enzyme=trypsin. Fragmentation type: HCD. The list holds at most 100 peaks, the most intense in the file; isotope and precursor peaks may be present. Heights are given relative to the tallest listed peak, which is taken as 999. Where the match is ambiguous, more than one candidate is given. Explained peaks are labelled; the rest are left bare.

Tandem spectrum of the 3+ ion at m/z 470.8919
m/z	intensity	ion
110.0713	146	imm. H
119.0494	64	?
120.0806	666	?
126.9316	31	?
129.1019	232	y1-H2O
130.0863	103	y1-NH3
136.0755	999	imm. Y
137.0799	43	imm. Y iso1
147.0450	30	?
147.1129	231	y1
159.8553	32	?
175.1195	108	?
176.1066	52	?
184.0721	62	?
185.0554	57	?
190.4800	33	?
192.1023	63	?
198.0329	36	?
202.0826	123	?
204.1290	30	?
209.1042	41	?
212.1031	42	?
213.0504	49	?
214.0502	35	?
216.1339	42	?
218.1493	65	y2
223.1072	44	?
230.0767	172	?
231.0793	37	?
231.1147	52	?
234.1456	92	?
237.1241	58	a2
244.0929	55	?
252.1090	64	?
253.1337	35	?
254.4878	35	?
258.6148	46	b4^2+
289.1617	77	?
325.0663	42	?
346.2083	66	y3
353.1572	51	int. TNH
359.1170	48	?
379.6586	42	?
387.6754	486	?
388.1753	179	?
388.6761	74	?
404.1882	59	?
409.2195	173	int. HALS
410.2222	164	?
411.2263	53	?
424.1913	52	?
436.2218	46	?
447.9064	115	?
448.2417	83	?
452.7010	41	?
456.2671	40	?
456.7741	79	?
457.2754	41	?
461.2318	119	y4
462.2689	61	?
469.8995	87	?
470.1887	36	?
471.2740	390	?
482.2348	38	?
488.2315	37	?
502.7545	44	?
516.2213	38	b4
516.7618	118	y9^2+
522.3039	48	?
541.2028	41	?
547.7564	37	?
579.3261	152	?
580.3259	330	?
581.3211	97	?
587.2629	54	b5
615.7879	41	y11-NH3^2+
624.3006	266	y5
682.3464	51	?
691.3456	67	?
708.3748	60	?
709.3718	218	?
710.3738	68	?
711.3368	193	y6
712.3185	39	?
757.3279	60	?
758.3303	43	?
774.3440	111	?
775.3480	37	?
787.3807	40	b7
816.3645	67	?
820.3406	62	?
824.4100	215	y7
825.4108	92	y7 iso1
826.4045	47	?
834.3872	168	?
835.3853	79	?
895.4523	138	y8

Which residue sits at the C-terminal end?
Lysine [K].

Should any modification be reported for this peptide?
None.

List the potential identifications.
YTNHALSYDQAK [0.99]

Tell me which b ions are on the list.
b4, b5 and b7.